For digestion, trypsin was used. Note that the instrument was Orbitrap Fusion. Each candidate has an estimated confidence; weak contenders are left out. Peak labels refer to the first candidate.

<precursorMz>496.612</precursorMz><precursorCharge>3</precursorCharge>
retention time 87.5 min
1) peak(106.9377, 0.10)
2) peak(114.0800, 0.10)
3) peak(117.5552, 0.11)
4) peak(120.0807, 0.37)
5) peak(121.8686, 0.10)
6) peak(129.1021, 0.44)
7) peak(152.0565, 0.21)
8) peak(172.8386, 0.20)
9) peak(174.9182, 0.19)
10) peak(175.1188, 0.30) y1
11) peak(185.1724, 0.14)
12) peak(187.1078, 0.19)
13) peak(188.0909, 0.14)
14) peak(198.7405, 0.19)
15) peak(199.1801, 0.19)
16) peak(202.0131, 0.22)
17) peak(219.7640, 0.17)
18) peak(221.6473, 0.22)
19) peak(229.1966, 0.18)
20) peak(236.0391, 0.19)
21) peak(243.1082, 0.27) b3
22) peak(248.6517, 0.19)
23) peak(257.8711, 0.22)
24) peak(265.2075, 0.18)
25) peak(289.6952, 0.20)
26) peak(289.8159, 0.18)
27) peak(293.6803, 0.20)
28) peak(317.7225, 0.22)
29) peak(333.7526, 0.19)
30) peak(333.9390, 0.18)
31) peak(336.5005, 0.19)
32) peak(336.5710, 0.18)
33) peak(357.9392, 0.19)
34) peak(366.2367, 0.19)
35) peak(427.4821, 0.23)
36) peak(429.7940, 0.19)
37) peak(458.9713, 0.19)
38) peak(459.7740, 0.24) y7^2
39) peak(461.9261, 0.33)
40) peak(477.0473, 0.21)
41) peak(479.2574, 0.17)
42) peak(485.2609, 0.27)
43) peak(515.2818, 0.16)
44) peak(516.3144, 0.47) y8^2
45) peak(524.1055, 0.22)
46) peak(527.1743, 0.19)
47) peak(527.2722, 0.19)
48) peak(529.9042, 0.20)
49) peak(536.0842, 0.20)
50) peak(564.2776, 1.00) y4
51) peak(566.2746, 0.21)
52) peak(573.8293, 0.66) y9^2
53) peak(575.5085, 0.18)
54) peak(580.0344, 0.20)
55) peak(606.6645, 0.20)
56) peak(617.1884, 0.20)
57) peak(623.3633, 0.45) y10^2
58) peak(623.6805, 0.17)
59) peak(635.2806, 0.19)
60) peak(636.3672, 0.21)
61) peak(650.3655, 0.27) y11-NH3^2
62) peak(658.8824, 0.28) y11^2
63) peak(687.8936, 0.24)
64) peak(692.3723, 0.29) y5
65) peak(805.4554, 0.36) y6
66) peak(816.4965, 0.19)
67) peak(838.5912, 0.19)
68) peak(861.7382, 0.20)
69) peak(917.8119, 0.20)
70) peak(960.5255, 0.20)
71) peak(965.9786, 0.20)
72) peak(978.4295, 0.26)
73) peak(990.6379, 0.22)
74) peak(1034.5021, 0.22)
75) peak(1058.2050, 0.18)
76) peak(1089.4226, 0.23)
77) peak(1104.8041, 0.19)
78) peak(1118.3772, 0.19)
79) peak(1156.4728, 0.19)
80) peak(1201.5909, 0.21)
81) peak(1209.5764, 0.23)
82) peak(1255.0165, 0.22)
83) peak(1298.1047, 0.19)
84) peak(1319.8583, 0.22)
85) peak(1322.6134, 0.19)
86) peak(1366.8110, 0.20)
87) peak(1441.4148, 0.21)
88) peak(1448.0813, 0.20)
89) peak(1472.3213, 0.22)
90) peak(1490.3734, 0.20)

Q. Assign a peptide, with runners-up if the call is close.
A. NGAVDILLKPYER 99%